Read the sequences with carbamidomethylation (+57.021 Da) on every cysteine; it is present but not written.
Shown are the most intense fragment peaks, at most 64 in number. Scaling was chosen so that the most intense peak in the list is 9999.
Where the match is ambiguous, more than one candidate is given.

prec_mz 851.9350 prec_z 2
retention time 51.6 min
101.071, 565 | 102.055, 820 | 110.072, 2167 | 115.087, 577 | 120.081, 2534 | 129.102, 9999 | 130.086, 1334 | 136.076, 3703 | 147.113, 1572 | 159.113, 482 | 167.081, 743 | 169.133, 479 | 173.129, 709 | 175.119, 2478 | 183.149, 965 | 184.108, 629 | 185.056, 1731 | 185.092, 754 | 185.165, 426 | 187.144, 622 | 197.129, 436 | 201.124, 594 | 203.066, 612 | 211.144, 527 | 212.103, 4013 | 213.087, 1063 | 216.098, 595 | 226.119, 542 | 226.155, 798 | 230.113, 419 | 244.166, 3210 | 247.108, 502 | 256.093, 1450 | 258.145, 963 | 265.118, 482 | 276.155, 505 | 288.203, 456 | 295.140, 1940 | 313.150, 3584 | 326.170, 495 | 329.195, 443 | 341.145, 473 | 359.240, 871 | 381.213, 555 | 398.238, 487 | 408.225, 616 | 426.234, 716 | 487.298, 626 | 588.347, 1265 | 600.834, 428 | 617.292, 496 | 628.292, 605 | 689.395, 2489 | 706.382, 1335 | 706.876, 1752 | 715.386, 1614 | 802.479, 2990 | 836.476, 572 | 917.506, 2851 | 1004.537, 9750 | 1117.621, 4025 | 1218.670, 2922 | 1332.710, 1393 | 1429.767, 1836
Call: DSAPNTLSDLTTQALR (very strong, 99%)
Mods: none | Formula: C70H119N21O28 | Precursor error: +1.2 ppm | Intensity explained: 59% | Cleavages seen: 14 of 15 | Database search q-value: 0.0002 | Order not fixed by the main ion series: D1-S2
Peak identities:
101.071, 565 immonium Q | 102.055, 820 unassigned | 110.072, 2167 unassigned | 115.087, 577 unassigned | 120.081, 2534 unassigned | 129.102, 9999 unassigned | 130.086, 1334 unassigned | 136.076, 3703 unassigned | 147.113, 1572 unassigned | 159.113, 482 unassigned | 167.081, 743 unassigned | 169.133, 479 unassigned | 173.129, 709 int. LS-CO | 175.119, 2478 y1 | 183.149, 965 unassigned | 184.108, 629 int. PN-CO | 185.056, 1731 b2-H2O | 185.092, 754 unassigned | 185.165, 426 unassigned | 187.144, 622 unassigned | 197.129, 436 unassigned | 201.124, 594 int. LS | 203.066, 612 b2 | 211.144, 527 unassigned | 212.103, 4013 int. PN | 213.087, 1063 unassigned | 216.098, 595 int. NT | 226.119, 542 unassigned | 226.155, 798 unassigned | 230.113, 419 int. TQ | 244.166, 3210 unassigned | 247.108, 502 unassigned | 256.093, 1450 b3-H2O | 258.145, 963 unassigned | 265.118, 482 unassigned | 276.155, 505 unassigned | 288.203, 456 y2 | 295.140, 1940 int. PNT-H2O | 313.150, 3584 int. PNT | 326.170, 495 unassigned | 329.195, 443 unassigned | 341.145, 473 unassigned | 359.240, 871 y3 | 381.213, 555 unassigned | 398.238, 487 unassigned | 408.225, 616 unassigned | 426.234, 716 int. PNTL | 487.298, 626 y4 | 588.347, 1265 y5 | 600.834, 428 y11-H2O^2 | 617.292, 496 unassigned | 628.292, 605 int. PNTLSD | 689.395, 2489 y6 | 706.382, 1335 y13-H2O^2 | 706.876, 1752 y13-NH3^2 | 715.386, 1614 y13^2 | 802.479, 2990 y7 | 836.476, 572 unassigned | 917.506, 2851 y8 | 1004.537, 9750 y9 | 1117.621, 4025 y10 | 1218.670, 2922 y11 | 1332.710, 1393 y12 | 1429.767, 1836 y13

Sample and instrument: Peptides were generated by digestion with trypsin. Instrument | Q Exactive HF-X.